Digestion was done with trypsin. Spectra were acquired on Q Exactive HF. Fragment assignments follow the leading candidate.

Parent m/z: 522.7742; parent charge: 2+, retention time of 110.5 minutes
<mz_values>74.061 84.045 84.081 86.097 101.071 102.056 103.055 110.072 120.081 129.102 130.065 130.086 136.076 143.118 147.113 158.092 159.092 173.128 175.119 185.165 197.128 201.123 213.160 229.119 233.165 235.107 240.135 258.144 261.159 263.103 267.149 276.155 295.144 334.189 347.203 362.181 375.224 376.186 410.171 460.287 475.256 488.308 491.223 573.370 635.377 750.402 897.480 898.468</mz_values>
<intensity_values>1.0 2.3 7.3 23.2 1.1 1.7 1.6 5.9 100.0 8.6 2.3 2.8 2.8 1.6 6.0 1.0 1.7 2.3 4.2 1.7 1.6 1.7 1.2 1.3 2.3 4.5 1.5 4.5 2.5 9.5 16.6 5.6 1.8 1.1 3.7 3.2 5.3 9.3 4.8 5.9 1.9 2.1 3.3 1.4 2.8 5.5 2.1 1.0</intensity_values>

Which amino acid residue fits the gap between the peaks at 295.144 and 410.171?
That is a gap of 115.027, so it matches aspartate (D) (residue mass 115.027).

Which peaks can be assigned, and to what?
y1 147.113, y2 276.155, y3 375.224, y4 488.308, y5 635.377, y6 750.402, b2 295.144, b3 410.171, y1-H2O 129.102, y1-NH3 130.086, y2-H2O 258.144, a2 267.149, int LV-CO 185.165, int VE-CO 201.123, int LV 213.160, int VE 229.119, int FL-CO 233.165, int FD-CO 235.107, int FL 261.159, int FD 263.103, int DFL 376.186, int DFLV 475.256, imm E-H2O 84.045, imm K-NH3 84.081, imm L/I 86.097, imm E 102.056, imm F 120.081

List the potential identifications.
{"FFDFLVEK": 0.99}

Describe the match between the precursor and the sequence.
Theoretical m/z 522.7737; mass error +1.0 ppm.